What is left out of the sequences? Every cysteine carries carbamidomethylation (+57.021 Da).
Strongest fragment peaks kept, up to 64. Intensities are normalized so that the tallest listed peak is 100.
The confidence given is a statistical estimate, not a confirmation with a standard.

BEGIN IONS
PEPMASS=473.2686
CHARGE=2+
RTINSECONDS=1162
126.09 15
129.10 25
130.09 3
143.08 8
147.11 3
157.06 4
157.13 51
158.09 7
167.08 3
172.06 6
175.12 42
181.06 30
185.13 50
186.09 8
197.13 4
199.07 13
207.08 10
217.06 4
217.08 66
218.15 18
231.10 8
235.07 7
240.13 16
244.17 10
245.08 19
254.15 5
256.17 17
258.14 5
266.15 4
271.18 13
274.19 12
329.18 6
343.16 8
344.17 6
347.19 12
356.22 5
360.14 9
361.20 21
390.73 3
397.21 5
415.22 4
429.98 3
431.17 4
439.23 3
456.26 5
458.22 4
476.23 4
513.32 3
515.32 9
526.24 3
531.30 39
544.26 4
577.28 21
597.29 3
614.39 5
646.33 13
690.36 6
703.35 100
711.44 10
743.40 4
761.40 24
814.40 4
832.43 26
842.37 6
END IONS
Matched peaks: 218.15 (y2 +KA), 347.19 (y3 +E), 476.23 (y4 +E), 577.28 (y5 +T), 690.36 (y6 +L), 761.40 (y7 +A), 832.43 (y8 +A), 185.13 (b2 +IA), 256.17 (b3 +A), 329.18 (y3-H2O), 458.22 (y4-H2O), 743.40 (y7-H2O), 157.13 (a2), 360.14 (TEE internal), 415.22 (ALTE internal)
Rank 1: IAALTEEKA [0.99]
Modified residues: none
Monoisotopic mass: 944.5179 Da
Bonds covered: 7 of 8
Observed mass: 944.523 Da
Termini: one end was not made by the enzyme
Order not shown by the fragments: K8-A9

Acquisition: Digestion enzyme: trypsin. Note that the data were acquired on Q Exactive with HCD fragmentation.